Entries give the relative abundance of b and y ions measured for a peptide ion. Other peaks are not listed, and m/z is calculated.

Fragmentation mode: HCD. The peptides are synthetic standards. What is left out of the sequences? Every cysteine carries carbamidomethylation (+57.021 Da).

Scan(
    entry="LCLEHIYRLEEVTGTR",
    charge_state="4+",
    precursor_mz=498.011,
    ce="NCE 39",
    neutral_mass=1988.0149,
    mzs=[668.865,612.323,737.394,801.915,434.236,274.122,175.119,491.932,333.188,662.347,533.304,904.473,791.389,728.866,664.345,530.791,858.457,625.984,653.308,543.282,387.206,276.167,534.946,599.824,572.641,396.198,516.249,766.392,217.622],
    intensities=[100,92,83,70,43,34,30,29,28,23,22,15,12,11,11,10,10,9,9,6,5,4,3,2,2,2,2,2,2],
    label=["y(11)++","y(10)++","y(12)++","y(13)++","y(4)","b(2)","y(1)","y(12)+++","y(3)","y(6)","y(5)","y(8)","y(7)","b(11)++","b(10)++","y(9)++","y(14)++","y(15)+++","b(5)","b(8)++","b(3)","y(2)","y(13)+++","b(9)++","y(14)+++","y(7)++","b(4)","b(6)","y(4)++"]
)

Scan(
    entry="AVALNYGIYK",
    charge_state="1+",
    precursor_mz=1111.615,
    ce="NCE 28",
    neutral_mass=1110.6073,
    mzs=[480.282,643.345,689.362,757.388,941.509,242.150,632.340,870.472,802.446,310.176,469.277],
    intensities=[100,84,48,44,39,38,29,28,27,22,20],
    label=["y(4)","y(5)","b(7)","y(6)","y(8)","b(3)","b(6)","y(7)","b(8)","y(2)","b(5)"]
)

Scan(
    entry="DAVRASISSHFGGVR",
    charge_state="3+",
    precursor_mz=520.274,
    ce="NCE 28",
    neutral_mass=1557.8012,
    mzs=[535.299,388.230,512.762,336.682,887.458,586.296,380.198,672.358,423.714,175.119,713.394,600.310,800.426,846.422,759.390,643.318,559.291,692.852,187.071,331.209,686.876,614.807,300.659,400.717,523.773,480.257,637.342,1024.517,442.241,286.140,268.153,444.233,357.201,257.143],
    intensities=[100,60,54,41,33,16,12,11,11,10,9,9,9,6,6,5,5,4,4,4,3,3,3,3,2,2,2,2,2,1,1,1,1,1],
    label=["y(5)","y(4)","b(10)++","y(6)++","b(9)","b(11)++","y(7)++","y(6)","y(8)++","y(1)","b(7)","b(6)","b(8)","y(8)","y(7)","b(13)++","y(11)++","b(14)++","b(2)","y(3)","y(13)++","b(12)++","b(6)++","b(8)++","y(10)++","y(9)++","y(12)++","b(10)","b(4)","b(3)","y(5)++","b(9)++","b(7)++","b(5)++"]
)

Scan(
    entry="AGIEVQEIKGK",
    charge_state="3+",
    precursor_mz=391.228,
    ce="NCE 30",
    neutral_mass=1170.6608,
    mzs=[702.414,574.356,332.229,204.134,801.483,445.313,930.525,129.066,147.113,465.766,401.245,351.711,371.193,522.308,550.819,242.150,470.261,223.160],
    intensities=[100,96,92,67,63,61,55,43,36,35,28,19,18,17,12,11,9,5],
    label=["y(6)","y(5)","y(3)","y(2)","y(7)","y(4)","y(8)","b(2)","y(1)","y(8)++","y(7)++","y(6)++","b(4)","y(9)++","y(10)++","b(3)","b(5)","y(4)++"]
)

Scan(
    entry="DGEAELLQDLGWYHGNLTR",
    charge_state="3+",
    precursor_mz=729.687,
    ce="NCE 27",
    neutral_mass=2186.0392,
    mzs=[786.900,730.357,843.442,943.481,907.963,302.098,666.328,502.178,373.135,615.262,552.273,697.374,173.056,1103.538,860.437,560.315,728.346,523.762,1331.649,1046.517,1459.708,349.191,430.722,175.119],
    intensities=[100,77,76,63,57,44,34,21,20,20,20,16,16,15,14,13,7,7,4,4,3,3,3,3],
    label=["y(13)++","y(12)++","y(14)++","y(16)++","y(15)++","b(3)","y(11)++","b(5)","b(4)","b(6)","y(9)++","y(6)","b(2)","y(9)","y(7)","y(5)","b(7)","y(8)++","y(11)","y(8)","y(12)","y(6)++","y(7)++","y(1)"]
)

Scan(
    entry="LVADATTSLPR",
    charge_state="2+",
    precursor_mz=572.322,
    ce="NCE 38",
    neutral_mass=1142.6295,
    mzs=[931.484,213.160,745.420,860.447,674.383,272.172,573.336,472.288,1030.553,175.119,385.256,284.197,399.224,287.171],
    intensities=[100,56,51,33,28,24,23,14,8,8,6,4,3,1],
    label=["y(9)","b(2)","y(7)","y(8)","y(6)","y(2)","y(5)","y(4)","y(10)","y(1)","y(3)","b(3)","b(4)","y(5)++"]
)

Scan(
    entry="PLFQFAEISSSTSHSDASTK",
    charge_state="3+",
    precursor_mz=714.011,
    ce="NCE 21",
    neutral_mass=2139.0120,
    mzs=[965.445,211.144,827.881,891.911,754.347,486.271,1021.987,358.213,597.765,833.419,718.829,406.230,633.340,147.113,654.307,608.289,867.902,946.937,1194.523,745.348],
    intensities=[100,45,39,32,28,15,14,12,11,11,11,10,9,8,8,8,8,7,6,5],
    label=["y(18)++","b(2)","y(16)++","y(17)++","y(15)++","b(4)","y(19)++","b(3)","y(12)++","b(7)","y(14)++","y(4)","b(5)","y(1)","y(13)++","y(6)","b(16)++","b(18)++","y(12)","y(7)"]
)

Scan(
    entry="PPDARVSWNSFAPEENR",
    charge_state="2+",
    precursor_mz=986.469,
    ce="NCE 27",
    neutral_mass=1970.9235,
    mzs=[831.903,889.416,289.162,1683.776,1328.638,937.943,175.119,418.204,1435.660,644.300,1554.734,796.384,1249.560,1797.819,1257.601,715.337,1336.592,949.437,723.378,537.278],
    intensities=[100,48,10,5,5,4,4,4,4,3,2,2,2,2,2,2,2,1,1,1],
    label=["y(14)++","y(15)++","y(2)","b(15)","b(12)","y(16)++","y(1)","y(3)","y(12)","y(5)","b(14)","y(13)++","y(10)","b(16)","b(11)","y(6)","y(11)","y(8)","b(7)","b(5)"]
)

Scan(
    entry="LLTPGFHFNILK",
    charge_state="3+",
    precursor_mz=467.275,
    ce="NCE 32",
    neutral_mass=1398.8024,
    mzs=[536.801,227.175,147.113,587.324,260.197,488.274,634.392,771.451,975.541,386.229,187.144,1072.594,459.763,487.324,328.223,918.520,1027.536,373.281,570.814,514.272,643.866,1140.620,317.700,627.356],
    intensities=[100,36,31,27,21,19,13,13,12,11,8,7,7,7,5,4,3,3,1,1,1,1,1,1],
    label=["y(9)++","b(2)","y(1)","y(10)++","y(2)","y(8)++","y(5)","y(6)","y(8)","y(6)++","y(3)++","y(9)","y(7)++","y(4)","b(3)","y(7)","b(9)","y(3)","b(10)++","b(9)++","y(11)++","b(10)","y(5)++","b(11)++"]
)